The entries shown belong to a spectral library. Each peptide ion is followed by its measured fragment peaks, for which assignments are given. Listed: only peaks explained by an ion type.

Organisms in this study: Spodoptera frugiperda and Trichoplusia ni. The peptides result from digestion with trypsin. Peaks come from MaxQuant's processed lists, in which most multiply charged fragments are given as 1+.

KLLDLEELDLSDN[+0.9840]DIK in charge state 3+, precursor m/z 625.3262
129.103/145 [y1-H2O]
147.113/322 [y1]
183.113/72 [internal LS-H2O]
201.124/309 [internal LS]
260.197/403 [y2]
342.204/91 [internal LLD]
470.296/129 [b4]
487.203/75 [internal DLEE]
490.249/321 [y4]
583.384/153 [b5]
605.279/291 [y5]
692.306/999 [y6]
712.428/329 [b6]
805.398/374 [y7]
841.469/602 [b7]
920.417/500 [y8]
954.551/85 [b8]
1069.584/399 [b9]
Confidence: strong, 95%

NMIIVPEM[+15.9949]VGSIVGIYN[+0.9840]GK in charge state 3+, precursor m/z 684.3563
129.102/52 [y1-H2O]
136.076/50 [Y immonium]
173.129/86 [internal SI-CO]
185.165/58 [internal IV-CO]
199.108/78 [internal PE-CO]
199.181/77 [internal II-CO]
201.123/60 [internal SI]
204.134/376 [y2]
213.159/48 [internal IV]
218.096/507 [a2]
227.103/173 [internal PE]
227.176/134 [internal II]
246.091/645 [b2]
319.161/561 [y3]
331.179/79 [a3]
342.148/51 [b3-NH3]
359.174/999 [b3]
374.139/616 [internal PEM[+15.9949]]
464.214/113 [y4-H2O]
472.259/401 [b4]
482.226/655 [y4]
530.228/146 [internal PEM[+15.9949]VG]
571.329/266 [b5]
595.310/125 [y5]
617.264/100 [internal PEM[+15.9949]VGS]
652.331/837 [y6]
731.866/95 [y14-H2O^2]
751.399/676 [y7]
797.420/50 [b7]
864.487/98 [y8]
944.459/95 [b8]
951.515/279 [y9]
990.519/115 [y10-H2O]
1008.536/691 [y10]
1107.601/310 [y11]
1169.575/58 [b11-H2O]
1254.631/107 [y12]
1416.737/165 [y14-CH4SO]
1480.736/828 [y14]
1579.802/199 [y15]
Confidence: strong, 95%